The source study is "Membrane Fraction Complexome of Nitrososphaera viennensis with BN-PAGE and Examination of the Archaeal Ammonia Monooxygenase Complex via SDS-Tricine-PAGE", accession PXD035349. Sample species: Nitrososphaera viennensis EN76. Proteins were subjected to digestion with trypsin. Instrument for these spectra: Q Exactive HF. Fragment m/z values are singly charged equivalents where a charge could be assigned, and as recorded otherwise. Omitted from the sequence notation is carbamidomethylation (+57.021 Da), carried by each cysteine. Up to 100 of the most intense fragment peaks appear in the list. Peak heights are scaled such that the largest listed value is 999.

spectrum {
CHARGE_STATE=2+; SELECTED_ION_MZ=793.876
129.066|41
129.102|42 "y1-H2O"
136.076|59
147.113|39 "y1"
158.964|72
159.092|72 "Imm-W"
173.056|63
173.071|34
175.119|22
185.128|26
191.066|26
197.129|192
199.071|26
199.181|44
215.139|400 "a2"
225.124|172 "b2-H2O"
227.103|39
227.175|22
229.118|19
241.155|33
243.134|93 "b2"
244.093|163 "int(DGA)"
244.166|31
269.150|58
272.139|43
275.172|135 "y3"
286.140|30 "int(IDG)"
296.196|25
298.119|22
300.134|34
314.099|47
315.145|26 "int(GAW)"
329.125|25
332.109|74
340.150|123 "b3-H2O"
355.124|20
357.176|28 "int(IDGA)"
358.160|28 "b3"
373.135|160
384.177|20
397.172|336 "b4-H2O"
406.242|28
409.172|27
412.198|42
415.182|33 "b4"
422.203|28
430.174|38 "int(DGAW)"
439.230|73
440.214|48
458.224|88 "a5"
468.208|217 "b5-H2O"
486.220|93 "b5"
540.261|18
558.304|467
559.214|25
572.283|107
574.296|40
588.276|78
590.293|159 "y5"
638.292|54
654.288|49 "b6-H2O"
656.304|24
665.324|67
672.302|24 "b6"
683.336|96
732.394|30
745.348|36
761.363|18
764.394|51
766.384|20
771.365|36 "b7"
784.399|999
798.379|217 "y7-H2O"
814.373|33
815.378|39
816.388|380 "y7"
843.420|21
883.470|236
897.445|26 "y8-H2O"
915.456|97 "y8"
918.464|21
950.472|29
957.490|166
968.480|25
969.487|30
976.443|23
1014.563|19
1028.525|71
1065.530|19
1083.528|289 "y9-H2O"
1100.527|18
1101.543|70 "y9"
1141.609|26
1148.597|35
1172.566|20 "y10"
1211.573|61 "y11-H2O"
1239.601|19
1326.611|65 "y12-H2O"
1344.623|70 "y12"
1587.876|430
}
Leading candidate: EIDGAWVPEPW[Dioxidation]GAK
Confidence in the match: 85%
Modifications: dioxidation on W11 | Elemental formula: C73H103N17O23 | Share of listed intensity explained: 43% | Cleavages seen: 9 of 13 | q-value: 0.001 | Protein: ABC uptake transporter, substrate-binding protein (NVIE_024150, A0A060HND3) | Organism: Nitrososphaera viennensis | Order taken from the database: E1-I2, P8-E9, P10-W11, G12-A13